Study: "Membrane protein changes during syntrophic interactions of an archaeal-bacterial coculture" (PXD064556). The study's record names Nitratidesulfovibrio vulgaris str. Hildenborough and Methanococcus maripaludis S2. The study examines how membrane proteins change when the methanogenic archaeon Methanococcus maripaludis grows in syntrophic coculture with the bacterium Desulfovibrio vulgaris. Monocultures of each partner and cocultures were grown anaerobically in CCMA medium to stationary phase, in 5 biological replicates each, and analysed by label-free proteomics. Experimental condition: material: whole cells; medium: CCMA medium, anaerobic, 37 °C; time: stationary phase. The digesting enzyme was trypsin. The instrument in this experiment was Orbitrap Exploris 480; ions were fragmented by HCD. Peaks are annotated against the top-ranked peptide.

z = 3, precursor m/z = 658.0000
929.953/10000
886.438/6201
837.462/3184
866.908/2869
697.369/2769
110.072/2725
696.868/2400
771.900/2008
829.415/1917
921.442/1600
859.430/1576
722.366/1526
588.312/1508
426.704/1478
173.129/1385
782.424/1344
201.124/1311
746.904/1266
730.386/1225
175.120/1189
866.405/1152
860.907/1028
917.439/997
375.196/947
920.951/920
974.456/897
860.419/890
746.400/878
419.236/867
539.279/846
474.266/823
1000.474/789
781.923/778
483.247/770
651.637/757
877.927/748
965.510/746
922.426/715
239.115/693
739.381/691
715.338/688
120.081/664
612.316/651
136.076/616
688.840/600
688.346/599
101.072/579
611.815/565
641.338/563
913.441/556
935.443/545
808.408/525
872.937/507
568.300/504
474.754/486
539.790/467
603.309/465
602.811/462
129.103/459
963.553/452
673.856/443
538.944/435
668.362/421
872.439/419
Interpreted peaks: 175.120 y1 +R, 375.196 y3 +AE, 474.266 y4 +V, 588.312 y5 +N, 730.386 y7 +AA, 859.430 y8 +E, 974.456 y9 +D, 722.366 y13^2, 771.900 y14^2 +V, 829.415 y15^2 +D, 886.438 y16^2 +N, 929.953 y17^2 +S, 201.124 b2 +IS, 641.338 y6-18, 877.927 y16-17^2, 920.951 y17-18^2, 921.442 y17-17^2, 173.129 a2
Candidates: {"ISNDVERIADEAANVAER": "confident"}
Modifications: none
Theoretical neutral mass: 1970.9657 Da
Mass error: +6.3 ppm
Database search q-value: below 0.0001
Protein match: Phosphate-specific transport system accessory protein PhoU (DVU_1475, Q72C09)
Position in protein: 89-106
Organism: Nitratidesulfovibrio vulgaris
Measured neutral mass: 1970.978 Da